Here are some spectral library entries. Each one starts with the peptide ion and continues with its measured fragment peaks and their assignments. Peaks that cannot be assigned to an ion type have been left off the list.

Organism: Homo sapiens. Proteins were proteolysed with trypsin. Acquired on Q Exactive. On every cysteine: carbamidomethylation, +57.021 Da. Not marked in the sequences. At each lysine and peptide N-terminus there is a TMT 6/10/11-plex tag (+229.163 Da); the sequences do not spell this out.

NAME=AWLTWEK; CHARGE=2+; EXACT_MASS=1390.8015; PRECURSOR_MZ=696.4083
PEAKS
230.170 ... 100 "intact tag"
273.212 ... 19 "a1+"
301.208 ... 43 "b1+"
376.275 ... 21 "y1+"
459.293 ... 12 "a2+"
487.286 ... 29 "b2+"
505.317 ... 13 "y2+"
600.369 ... 20 "b3+"
691.399 ... 17 "y3+"
701.421 ... 16 "b4+"
792.444 ... 20 "y4+"
905.529 ... 5 "y5+"
END
ID confidence: near certain, 99%

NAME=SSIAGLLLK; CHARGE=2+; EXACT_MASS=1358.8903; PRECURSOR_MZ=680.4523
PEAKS
230.170 ... 100 "intact tag"
289.207 ... 4 "a1+"
317.202 ... 10 "b1+"
376.275 ... 34 "y1+"
404.234 ... 10 "b2+"
489.323 ... 7 "a3+"
489.361 ... 10 "y2+"
517.318 ... 11 "b3+"
588.355 ... 8 "b4+"
602.444 ... 6 "y3+"
645.376 ... 12 "b5+"
758.461 ... 16 "b6+"
871.549 ... 5 "b7+"
END
ID confidence: near certain, 99%